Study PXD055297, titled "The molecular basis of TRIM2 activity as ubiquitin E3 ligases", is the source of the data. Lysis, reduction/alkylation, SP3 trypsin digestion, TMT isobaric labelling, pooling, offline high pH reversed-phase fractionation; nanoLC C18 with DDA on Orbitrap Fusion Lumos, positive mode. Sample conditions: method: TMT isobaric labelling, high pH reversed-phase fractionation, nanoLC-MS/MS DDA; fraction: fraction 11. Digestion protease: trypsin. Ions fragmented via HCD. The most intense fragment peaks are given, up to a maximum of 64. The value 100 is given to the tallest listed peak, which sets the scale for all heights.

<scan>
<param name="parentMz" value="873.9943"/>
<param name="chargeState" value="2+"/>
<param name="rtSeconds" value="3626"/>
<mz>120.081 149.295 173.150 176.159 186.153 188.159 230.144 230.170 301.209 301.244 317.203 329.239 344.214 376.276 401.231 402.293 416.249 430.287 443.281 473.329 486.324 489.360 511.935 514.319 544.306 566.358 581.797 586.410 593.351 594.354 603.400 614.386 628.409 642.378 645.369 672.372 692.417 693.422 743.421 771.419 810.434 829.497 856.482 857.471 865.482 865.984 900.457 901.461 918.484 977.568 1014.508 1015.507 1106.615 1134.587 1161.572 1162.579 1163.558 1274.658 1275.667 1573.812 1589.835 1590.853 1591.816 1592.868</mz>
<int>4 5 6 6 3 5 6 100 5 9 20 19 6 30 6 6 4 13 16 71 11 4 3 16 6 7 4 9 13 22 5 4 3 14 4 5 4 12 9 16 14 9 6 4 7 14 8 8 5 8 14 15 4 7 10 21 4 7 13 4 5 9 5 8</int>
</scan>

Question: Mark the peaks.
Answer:
whole tag: 230.170
y2: 473.329
y1: 376.276
b1: 329.239
b2: 443.281
b5: 771.419
b3: 514.319
b7 iso1: 1015.507
b4: 642.378
parent-NH3++ iso1: 865.984
b7: 1014.508
a3: 486.324
b8: 1161.572
a5: 743.421
a1: 301.244
y3: 586.410
b6 iso1: 901.461
b6: 900.457
b9: 1274.658
parent-NH3++: 865.482
y7-H2O++: 544.306
immonium F: 120.081
a4: 614.386

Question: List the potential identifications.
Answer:
1) [TMT6plex]-VNAQEENFLPK[TMT6plex], probability 99%

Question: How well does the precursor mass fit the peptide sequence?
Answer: The deviation from the calculated m/z of 873.9932 is +1.3 ppm.